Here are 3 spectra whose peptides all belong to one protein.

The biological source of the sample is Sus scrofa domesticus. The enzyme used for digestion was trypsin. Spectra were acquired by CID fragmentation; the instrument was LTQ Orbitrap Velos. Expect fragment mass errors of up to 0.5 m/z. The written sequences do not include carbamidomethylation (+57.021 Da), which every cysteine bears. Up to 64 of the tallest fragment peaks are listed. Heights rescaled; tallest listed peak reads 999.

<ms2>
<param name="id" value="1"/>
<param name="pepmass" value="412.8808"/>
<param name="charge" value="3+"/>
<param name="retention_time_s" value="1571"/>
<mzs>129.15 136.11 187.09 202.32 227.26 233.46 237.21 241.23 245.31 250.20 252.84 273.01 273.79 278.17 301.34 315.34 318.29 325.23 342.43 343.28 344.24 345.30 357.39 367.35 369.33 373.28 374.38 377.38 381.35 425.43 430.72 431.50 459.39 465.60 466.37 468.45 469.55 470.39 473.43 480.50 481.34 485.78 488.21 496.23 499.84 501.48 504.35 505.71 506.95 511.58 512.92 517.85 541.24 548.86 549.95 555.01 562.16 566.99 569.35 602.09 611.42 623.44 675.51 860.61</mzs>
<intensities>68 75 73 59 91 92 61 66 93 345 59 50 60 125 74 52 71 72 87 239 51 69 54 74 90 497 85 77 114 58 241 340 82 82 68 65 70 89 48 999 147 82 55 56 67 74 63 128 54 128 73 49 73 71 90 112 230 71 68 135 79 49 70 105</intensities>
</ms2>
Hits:
1) NYVVEKMPEK (prob. 99%)
Interpreted peaks: 129.15 [y1-H2O]; 136.11 [immonium Y]; 250.20 [a2]; 278.17 [b2]; 367.35 [b6^2]; 373.28 [y3]; 374.38 [y3 13C]; 377.38 [b3]; 381.35 [y6^2]; 430.72 [y7^2]; 459.39 [b4-NH3]; 480.50 [y8^2]; 504.35 [y4]; 562.16 [y9^2]; 860.61 [y7]

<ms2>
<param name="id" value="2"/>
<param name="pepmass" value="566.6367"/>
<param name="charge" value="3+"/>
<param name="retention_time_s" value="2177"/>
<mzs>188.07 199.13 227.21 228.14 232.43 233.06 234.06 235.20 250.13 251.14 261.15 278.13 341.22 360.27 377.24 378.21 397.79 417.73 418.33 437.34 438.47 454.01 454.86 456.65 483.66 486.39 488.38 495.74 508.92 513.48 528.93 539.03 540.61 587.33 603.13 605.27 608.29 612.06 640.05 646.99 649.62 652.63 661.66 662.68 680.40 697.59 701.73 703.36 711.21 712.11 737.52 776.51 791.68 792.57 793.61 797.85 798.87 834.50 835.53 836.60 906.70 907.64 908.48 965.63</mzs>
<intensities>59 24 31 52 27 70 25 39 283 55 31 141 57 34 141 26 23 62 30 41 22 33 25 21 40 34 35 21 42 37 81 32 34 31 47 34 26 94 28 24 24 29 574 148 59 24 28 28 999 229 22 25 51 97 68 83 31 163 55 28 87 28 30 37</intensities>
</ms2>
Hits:
1) NYVVEKMPEKLGYK (prob. 99%)
Interpreted peaks: 250.13 [a2]; 261.15 [b2-NH3]; 278.13 [b2]; 377.24 [b3]; 378.21 [b3 13C]; 417.73 [y7^2]; 528.93 [y13^3]; 587.33 [b5-H2O]; 605.27 [b5]; 608.29 [y5]; 612.06 [y10^2]; 661.66 [y11^2]; 711.21 [y12^2]; 737.52 [y6]; 776.51 [b13^2]; 792.57 [y13^2]; 834.50 [y7]; 835.53 [y7 13C]; 965.63 [y8]

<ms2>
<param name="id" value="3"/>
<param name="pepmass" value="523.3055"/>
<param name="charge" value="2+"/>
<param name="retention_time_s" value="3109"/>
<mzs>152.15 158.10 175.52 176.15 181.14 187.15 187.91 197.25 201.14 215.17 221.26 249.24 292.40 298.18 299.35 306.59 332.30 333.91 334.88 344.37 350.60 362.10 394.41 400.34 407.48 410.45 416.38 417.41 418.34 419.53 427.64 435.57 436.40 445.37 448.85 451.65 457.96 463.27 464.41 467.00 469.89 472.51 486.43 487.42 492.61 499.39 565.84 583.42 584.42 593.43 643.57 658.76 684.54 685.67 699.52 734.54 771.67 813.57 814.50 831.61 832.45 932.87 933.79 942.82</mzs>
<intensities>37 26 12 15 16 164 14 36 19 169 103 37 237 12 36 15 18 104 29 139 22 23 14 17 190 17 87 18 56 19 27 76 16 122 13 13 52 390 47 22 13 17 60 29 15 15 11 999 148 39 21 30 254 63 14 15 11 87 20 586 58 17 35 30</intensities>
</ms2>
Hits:
1) ITFTPPLTR (prob. 99%)
Interpreted peaks: 158.10 [y1-NH3]; 187.15 [a2]; 197.25 [b2-H2O]; 215.17 [b2]; 292.40 [y5^2]; 333.91 [y6-H2O^2]; 344.37 [b3-H2O]; 362.10 [b3]; 407.48 [y7-H2O^2]; 416.38 [y7^2]; 445.37 [b4-H2O]; 463.27 [b4]; 464.41 [b4 13C]; 467.00 [y8^2]; 486.43 [y4]; 583.42 [y5]; 584.42 [y5 13C]; 684.54 [y6]; 685.67 [y6 13C]; 813.57 [y7-H2O]; 831.61 [y7]; 832.45 [y7 13C]

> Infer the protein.
Amine oxidase (IL4I1, A0A8D0TQD1).

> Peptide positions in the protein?
NYVVEKMPEK (165-174), NYVVEKMPEKLGYK (165-178), ITFTPPLTR (339-347).

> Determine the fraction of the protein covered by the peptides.
covered=23; length=578 residues; coverage=4%